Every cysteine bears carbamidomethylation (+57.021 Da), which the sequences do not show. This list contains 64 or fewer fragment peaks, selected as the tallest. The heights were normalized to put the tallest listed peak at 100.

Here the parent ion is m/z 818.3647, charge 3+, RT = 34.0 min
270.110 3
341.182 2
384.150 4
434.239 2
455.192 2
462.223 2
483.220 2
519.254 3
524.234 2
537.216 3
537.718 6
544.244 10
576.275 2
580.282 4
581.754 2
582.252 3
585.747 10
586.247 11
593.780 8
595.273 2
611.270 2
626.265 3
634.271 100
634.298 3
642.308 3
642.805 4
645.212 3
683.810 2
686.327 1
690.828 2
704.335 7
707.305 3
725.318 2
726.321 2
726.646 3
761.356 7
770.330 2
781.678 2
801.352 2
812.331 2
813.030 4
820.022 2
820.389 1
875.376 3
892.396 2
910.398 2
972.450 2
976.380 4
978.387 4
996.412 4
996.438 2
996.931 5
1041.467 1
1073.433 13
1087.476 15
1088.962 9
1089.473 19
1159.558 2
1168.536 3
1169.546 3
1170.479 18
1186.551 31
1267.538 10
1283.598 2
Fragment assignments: [(634.271, "y12++"), (1186.551, "b14+"), (1170.479, "y11+"), (1087.476, "b13+"), (1073.433, "y10+"), (586.247, "y11++ iso1"), (585.747, "y11++"), (1267.538, "y12+"), (1088.962, "y24++"), (976.380, "y9+"), (1169.546, "b14-H2O+ iso1"), (519.254, "b5+"), (645.212, "y6+"), (1168.536, "b14-H2O+"), (537.216, "y10++"), (707.305, "y23+++"), (996.438, "y22++"), (455.192, "int. PGGAGD"), (972.450, "b12+"), (683.810, "y13++"), (1283.598, "b15+"), (576.275, "b6+")]
ID: LYGQGGGPGGAGDVPPPPPHGHDDDS
Reliability: fairly confident
PTMs: none; Monoisotopic mass: 2452.0680 Da; Bond coverage: 12 of 25; Observed mass: 2452.072 Da; Cleavage: one end was not made by the enzyme; Stretches of unproven order: L1-Y2, G7-G12, P18-H20, G21-S26

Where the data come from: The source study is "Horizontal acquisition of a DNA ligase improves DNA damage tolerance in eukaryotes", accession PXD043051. The sample was taken from Adineta vaga. Protease for the digest: trypsin. Which instrument? timsTOF Pro.